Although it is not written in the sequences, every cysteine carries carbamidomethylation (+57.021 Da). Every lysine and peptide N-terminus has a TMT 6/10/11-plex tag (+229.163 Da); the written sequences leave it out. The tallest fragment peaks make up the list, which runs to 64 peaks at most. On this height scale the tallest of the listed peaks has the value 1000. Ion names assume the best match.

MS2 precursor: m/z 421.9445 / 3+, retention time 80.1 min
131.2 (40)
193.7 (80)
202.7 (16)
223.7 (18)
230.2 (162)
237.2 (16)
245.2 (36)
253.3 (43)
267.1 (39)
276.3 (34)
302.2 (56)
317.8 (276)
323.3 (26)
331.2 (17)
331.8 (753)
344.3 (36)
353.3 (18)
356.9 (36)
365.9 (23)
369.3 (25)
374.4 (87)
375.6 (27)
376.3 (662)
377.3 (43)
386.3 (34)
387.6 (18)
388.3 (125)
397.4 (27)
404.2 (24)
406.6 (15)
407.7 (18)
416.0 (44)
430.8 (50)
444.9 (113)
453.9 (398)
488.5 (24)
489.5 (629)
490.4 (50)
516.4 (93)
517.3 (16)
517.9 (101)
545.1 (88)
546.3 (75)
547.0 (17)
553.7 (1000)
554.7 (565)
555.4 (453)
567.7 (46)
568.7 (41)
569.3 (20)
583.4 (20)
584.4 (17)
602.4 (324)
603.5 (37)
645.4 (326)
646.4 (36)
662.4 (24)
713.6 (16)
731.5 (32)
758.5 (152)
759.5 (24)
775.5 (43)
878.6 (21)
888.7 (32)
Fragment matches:
| m/z | ion |
|---|---|
| 331.8 | b4++ |
| 376.3 | y1 |
| 377.3 | y1 13C |
| 388.3 | b5++ |
| 444.9 | b6++ |
| 489.5 | y2 |
| 490.4 | y2 13C |
| 602.4 | y3 |
| 603.5 | y3 13C |
| 662.4 | b4 |
| 775.5 | b5 |
| 888.7 | b6 |
Interpretation: TPPHLLK
Est. probability: 80%
Other possibilities: FGDLILK (5%)

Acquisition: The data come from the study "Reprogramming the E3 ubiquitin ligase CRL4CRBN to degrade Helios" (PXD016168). Taxonomy: Homo sapiens. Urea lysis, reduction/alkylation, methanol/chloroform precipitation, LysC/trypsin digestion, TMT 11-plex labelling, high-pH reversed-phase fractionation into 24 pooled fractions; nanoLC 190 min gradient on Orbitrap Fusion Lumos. Conditions of this sample: run type: fraction series; strain: Jurkat; material: cells; health: T-cell acute lymphoblastic leukemia cell line; time: 4 hours; tmt channels: vehicle (DMSO) x3, ALV1 1 µM, ALV2 1 µM; fraction: 13. The digesting enzyme was trypsin. Fragmentation was carried out by CID, with Orbitrap Fusion Lumos as the instrument. Fragment tolerance: 0.5 m/z.